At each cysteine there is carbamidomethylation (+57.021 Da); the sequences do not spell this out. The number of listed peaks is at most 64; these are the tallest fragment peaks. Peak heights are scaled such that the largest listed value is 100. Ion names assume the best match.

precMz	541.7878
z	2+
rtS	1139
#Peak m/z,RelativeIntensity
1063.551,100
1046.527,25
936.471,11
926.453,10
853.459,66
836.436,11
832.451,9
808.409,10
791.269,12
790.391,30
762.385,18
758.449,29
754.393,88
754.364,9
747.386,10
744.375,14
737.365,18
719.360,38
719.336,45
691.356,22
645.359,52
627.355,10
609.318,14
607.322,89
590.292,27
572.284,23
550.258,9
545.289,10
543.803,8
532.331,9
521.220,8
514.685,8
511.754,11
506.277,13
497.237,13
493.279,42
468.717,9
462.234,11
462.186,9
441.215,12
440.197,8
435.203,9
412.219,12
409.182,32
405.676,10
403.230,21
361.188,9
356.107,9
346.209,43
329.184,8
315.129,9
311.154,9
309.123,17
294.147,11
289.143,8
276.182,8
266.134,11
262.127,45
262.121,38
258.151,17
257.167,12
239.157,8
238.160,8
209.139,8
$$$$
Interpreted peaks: 329.184 [b3], 346.209 [y3], 361.188 [int(VFN)], 462.234 [int(TVFN)], 493.279 [y4], 572.284 [b5-H2O], 590.292 [b5], 607.322 [y5], 719.360 [b6-H2O], 737.365 [b6], 754.393 [y6], 790.391 [b7-H2O], 808.409 [b7], 836.436 [y7-NH3], 853.459 [y7], 936.471 [b8]
Match: QTVFNFAQK [near certain, 99%]
PTMs: none
Formula: C50H75N13O14
Explained intensity: 39%
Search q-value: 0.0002
Measured neutral mass: 1081.561 Da

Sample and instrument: Enzyme: trypsin. Spectra were acquired on timsTOF Pro.